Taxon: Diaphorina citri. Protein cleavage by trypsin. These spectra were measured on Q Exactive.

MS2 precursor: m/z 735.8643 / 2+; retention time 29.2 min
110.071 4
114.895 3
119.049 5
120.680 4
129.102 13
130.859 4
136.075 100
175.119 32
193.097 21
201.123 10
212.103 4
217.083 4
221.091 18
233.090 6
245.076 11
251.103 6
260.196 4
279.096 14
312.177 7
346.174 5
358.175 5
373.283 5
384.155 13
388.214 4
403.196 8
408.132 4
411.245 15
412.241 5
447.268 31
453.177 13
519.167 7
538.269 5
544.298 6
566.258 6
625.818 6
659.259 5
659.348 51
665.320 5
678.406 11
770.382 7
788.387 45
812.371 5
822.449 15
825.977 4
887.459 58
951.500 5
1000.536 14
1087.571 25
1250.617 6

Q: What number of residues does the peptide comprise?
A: 13 residues in total.

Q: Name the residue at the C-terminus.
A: R, arginine.

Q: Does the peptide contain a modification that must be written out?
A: No, there is none to report.

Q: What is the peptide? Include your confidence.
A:
1. GYYSLVEPDGSKR, probability 99%

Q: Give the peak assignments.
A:
136.08 → Y immonium
175.12 → y1+
193.10 → a2+
201.12 → int(SL)
221.09 → b2+
233.09 → int(YS-H2O)
251.10 → int(YS)
384.16 → b3+
447.27 → y4+
453.18 → b4-H2O+
544.30 → y10++
566.26 → b5-H2O+
625.82 → y11++
659.35 → y6+
665.32 → b6-H2O+
770.38 → y7-H2O+
788.39 → y7+
812.37 → b7+
887.46 → y8+
1000.54 → y9+
1087.57 → y10+
1250.62 → y11+

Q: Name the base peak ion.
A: mz=136.075; ion=Y immonium; description=the immonium ion of tyrosine

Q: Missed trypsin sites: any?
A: Yes, 1; the enzyme did not cut after K12.

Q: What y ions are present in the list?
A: y1, y4, y6, y7, y8, y9, y10 and y11.

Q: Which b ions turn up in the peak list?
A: b2, b3 and b7.